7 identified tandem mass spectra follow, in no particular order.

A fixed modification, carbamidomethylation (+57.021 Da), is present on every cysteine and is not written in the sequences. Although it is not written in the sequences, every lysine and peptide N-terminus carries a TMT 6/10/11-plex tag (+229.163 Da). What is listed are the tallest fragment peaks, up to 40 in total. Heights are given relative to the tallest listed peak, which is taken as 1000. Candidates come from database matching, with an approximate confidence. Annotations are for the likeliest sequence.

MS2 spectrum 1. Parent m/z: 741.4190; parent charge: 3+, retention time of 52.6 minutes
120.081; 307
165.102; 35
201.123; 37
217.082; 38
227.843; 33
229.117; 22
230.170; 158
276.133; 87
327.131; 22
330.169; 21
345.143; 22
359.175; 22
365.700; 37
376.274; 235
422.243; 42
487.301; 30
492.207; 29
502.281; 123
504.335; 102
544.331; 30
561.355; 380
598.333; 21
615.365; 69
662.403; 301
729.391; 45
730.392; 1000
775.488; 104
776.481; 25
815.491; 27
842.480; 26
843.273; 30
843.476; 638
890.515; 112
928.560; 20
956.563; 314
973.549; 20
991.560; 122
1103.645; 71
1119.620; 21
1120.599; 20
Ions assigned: 376.274 (y1) | 504.335 (y2) | 561.355 (y3) | 662.403 (y4) | 775.488 (y5) | 890.515 (y6) | 991.560 (y7) | 1119.620 (y8) | 502.281 (b3) | 615.365 (b4) | 730.392 (b5) | 843.476 (b6) | 956.563 (b7) | 544.331 (y3-NH3) | 973.549 (y7-H2O) | 598.333 (b4-NH3) | 928.560 (a7) | 201.123 (int. LD-CO) | 217.082 (int. TD) | 229.117 (int. LD) | 276.133 (int. FQ) | 330.169 (int. TDL) | 492.207 (int. FQTD) | 120.081 (immonium F) | 230.170 (whole tag)
Best match: SNALDIIFQTDLTGQK
Est. probability: 0.99
Elemental formula: C93[13C]8H166N22[15N]2O31
Calculated monoisotopic mass: 2221.2360 Da
Intensity explained: 90%
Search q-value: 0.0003
Protein's organism: Homo sapiens
Precursor neutral mass: 2221.235 Da

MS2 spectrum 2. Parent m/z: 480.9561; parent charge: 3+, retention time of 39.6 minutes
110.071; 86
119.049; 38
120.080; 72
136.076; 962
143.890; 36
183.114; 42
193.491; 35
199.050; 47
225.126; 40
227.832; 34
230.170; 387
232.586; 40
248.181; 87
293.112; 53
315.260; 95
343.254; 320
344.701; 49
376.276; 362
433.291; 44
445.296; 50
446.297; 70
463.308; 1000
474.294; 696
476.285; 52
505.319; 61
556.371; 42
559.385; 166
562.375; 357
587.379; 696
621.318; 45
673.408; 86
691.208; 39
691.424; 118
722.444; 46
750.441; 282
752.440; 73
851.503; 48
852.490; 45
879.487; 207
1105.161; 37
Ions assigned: 376.276 (y1) | 463.308 (y2) | 562.375 (y3) | 691.424 (y4) | 343.254 (b1) | 474.294 (b2) | 587.379 (b3) | 750.441 (b4) | 879.487 (b5) | 445.296 (y2-H2O) | 673.408 (y4-H2O) | 315.260 (a1) | 446.297 (a2) | 559.385 (a3) | 722.444 (a4) | 293.112 (int. YE) | 136.076 (immonium Y) | 230.170 (whole tag)
Best match: LMIYEVSK
Est. probability: 0.99
Elemental formula: C61[13C]8H115N11[15N]2O17S
Calculated monoisotopic mass: 1439.8464 Da
Intensity explained: 85%
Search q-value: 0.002
Protein's organism: Homo sapiens
Precursor neutral mass: 1439.846 Da

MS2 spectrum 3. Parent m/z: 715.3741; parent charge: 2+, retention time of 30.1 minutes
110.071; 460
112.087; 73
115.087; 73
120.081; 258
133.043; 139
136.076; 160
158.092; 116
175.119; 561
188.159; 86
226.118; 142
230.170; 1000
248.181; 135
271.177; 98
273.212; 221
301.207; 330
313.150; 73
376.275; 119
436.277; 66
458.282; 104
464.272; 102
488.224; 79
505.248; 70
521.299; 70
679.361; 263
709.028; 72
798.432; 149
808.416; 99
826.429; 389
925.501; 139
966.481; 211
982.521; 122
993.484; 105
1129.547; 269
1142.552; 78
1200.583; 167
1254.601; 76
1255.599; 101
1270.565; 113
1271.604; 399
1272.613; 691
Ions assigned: 175.119 (y1) | 808.416 (y7) | 966.481 (y9) | 1129.547 (y10) | 301.207 (b1) | 464.272 (b2) | 521.299 (b3) | 679.361 (b5) | 826.429 (b6) | 925.501 (b7) | 982.521 (b8) | 1142.552 (b9) | 158.092 (y1-NH3) | 271.177 (y2-NH3) | 488.224 (y4-NH3) | 273.212 (a1) | 436.277 (a2) | 798.432 (a6) | 112.087 (immonium R-NH3) | 120.081 (immonium F) | 133.043 (immonium C(cam)) | 136.076 (immonium Y) | 230.170 (whole tag)
Best match: AYGTGFVGCLR
Est. probability: 0.99
Elemental formula: C61[13C]4H101N16[15N]O17S
Calculated monoisotopic mass: 1428.7387 Da
Intensity explained: 63%
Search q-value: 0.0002
Protein's organism: Homo sapiens
Precursor neutral mass: 1428.734 Da

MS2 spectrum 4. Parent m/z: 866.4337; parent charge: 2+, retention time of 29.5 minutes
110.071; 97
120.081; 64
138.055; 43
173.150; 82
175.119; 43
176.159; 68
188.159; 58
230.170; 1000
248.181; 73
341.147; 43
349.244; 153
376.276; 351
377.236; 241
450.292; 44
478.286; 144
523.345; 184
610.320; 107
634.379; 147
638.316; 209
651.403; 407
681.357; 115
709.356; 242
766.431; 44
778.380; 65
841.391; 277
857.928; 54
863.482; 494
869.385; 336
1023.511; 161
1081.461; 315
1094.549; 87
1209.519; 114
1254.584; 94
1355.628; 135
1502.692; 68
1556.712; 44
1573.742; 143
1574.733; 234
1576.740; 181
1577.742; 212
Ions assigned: 376.276 (y1) | 523.345 (y2) | 651.403 (y3) | 766.431 (y4) | 863.482 (y5) | 1023.511 (y6) | 1094.549 (y7) | 1254.584 (y8) | 1355.628 (y9) | 377.236 (b1) | 478.286 (b2) | 638.316 (b3) | 709.356 (b4) | 869.385 (b5) | 1081.461 (b7) | 1209.519 (b8) | 634.379 (y3-NH3) | 349.244 (a1) | 450.292 (a2) | 610.320 (a3) | 681.357 (a4) | 841.391 (a5) | 857.928 (precursor-NH3^2+) | 341.147 (int. PDQ) | 120.081 (immonium F) | 230.170 (whole tag)
Best match: FTCACPDQFK
Est. probability: 0.99
Elemental formula: C71[13C]8H120N16[15N]2O21S2
Calculated monoisotopic mass: 1730.8526 Da
Intensity explained: 80%
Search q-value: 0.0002
Protein's organism: Homo sapiens
Precursor neutral mass: 1730.853 Da

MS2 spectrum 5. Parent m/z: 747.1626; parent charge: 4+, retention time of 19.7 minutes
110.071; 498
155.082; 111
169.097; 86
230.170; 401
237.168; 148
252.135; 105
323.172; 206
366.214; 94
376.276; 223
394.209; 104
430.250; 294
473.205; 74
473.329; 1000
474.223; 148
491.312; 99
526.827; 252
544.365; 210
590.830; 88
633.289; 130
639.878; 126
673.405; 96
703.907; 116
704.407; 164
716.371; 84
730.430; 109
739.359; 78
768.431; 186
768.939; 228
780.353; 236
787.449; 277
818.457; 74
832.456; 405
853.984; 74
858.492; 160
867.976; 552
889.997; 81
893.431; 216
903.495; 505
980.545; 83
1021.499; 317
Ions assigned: 376.276 (y1) | 473.329 (y2) | 237.168 (y2^2+) | 544.365 (y3) | 673.405 (y4) | 730.430 (y5) | 787.449 (y6) | 858.492 (y7) | 590.830 (y11^2+) | 430.250 (b2) | 491.312 (b5^2+) | 526.827 (b6^2+) | 639.878 (b8^2+) | 703.907 (b9^2+) | 768.431 (b10^2+) | 832.456 (b11^2+) | 867.976 (b12^2+) | 903.495 (b13^2+) | 155.082 (int. PG) | 169.097 (int. AP) | 252.135 (int. PGP) | 323.172 (int. APGP) | 394.209 (int. PGPAA) | 230.170 (whole tag) | 704.407 (b9^2+ M+1) | 768.939 (b10^2+ M+1)
Best match: AEPPKAPEQEQAAPGPAAGGEAPK
Est. probability: 0.99
Elemental formula: C123[13C]12H216N31[15N]3O41
Calculated monoisotopic mass: 2984.6176 Da
Intensity explained: 74%
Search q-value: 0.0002
Protein's organism: Homo sapiens
Precursor neutral mass: 2984.621 Da

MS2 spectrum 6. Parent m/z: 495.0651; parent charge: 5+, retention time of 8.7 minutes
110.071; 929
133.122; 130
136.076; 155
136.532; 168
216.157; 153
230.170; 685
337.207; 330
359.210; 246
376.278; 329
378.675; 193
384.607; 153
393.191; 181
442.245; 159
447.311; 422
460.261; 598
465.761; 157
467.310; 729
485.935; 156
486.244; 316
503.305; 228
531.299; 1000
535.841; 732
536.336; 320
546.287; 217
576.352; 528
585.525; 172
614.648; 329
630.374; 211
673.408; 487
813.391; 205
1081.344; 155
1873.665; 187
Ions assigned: 376.278 (y1) | 576.352 (y3) | 467.310 (y4^2+) | 535.841 (y5^2+) | 614.648 (y12^3+) | 359.210 (b1) | 460.261 (b2) | 531.299 (b3) | 630.374 (b4) | 442.245 (b2-H2O) | 503.305 (a3) | 110.071 (immonium H) | 230.170 (whole tag)
Best match: ETAVSTEDDSHHKAEK
Est. probability: 0.98
Elemental formula: C96[13C]12H174N25[15N]3O37
Calculated monoisotopic mass: 2470.2908 Da
Intensity explained: 61%
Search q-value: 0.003
Protein's organism: Homo sapiens
Precursor neutral mass: 2470.289 Da

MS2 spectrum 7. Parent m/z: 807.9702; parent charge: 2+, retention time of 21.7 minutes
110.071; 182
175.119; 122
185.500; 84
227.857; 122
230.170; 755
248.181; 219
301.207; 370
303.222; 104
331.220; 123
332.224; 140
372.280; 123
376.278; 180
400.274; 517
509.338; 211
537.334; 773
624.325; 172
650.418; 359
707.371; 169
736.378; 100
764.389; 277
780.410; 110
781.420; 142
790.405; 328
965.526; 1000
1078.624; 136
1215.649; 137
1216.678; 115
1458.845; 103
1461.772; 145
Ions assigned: 376.278 (y1) | 965.526 (y7) | 1078.624 (y8) | 301.207 (b1) | 400.274 (b2) | 537.334 (b3) | 650.418 (b4) | 372.280 (a2) | 509.338 (a3) | 110.071 (immonium H) | 230.170 (whole tag)
Best match: AVHLPSGGQYK
Est. probability: 0.98
Elemental formula: C68[13C]8H121N17[15N]2O19
Calculated monoisotopic mass: 1613.9295 Da
Intensity explained: 63%
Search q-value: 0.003
Protein's organism: Homo sapiens
Precursor neutral mass: 1613.926 Da

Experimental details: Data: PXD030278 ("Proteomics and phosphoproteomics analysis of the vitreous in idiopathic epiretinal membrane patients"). Species sampled: Homo sapiens. Sample conditions: material: vitreous humor. The proteins were cleaved with trypsin. Acquired on Orbitrap Exploris 480 with HCD.